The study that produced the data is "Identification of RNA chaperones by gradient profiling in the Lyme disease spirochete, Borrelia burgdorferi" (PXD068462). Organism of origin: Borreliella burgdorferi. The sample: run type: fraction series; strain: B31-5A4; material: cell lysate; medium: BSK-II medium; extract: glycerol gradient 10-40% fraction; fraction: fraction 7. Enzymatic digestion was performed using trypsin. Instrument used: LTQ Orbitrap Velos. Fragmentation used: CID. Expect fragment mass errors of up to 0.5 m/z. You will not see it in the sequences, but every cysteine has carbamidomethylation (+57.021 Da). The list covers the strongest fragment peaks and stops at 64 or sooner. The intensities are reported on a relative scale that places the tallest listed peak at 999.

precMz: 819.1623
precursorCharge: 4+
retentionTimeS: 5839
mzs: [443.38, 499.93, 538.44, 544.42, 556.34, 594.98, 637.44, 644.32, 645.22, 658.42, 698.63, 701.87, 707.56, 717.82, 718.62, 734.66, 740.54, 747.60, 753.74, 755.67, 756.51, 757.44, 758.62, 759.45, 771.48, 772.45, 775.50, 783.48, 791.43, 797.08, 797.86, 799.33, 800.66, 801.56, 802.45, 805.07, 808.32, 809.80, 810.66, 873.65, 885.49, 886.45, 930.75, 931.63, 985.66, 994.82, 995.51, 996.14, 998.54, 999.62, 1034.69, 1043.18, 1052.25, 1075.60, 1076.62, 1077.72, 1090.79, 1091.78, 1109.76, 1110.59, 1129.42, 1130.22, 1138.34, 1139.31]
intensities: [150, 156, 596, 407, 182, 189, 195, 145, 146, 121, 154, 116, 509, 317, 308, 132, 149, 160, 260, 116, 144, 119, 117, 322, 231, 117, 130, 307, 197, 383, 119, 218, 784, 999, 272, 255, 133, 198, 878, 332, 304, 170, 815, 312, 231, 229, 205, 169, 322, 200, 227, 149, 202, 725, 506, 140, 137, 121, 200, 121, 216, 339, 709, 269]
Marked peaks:
ion	m/z
y5	637.44
y9	1075.60
y10 2+	594.98
y14 3+	544.42
y15 2+	873.65
y17 2+	995.51
y20 2+	1138.34
y20 3+	759.45
b6	658.42
b7	771.48
b8	885.49
b8 2+	443.38
b9	998.54
b9 2+	499.93
b13 2+	707.56
b19-H2O 2+ or y27 3+	1034.69
b7 M+1	772.45
b8 M+1	886.45
b9 M+1	999.62
y9 M+1	1076.62
Call: N(deam)GEKVEINIGDNEN(deam)DPVFVIPDILPHLDR, 0.50; else N(deam)GEKVEINIGDNENDPVFVIPDILPHLDR isolated at M+1, 0.15; else N(deam)GEKVEINIGDN(deam)ENDPVFVIPDILPHLDR, 0.15; else N(deam)GEKVEIN(deam)IGDNENDPVFVIPDILPHLDR, 0.10
Species: Borreliella burgdorferi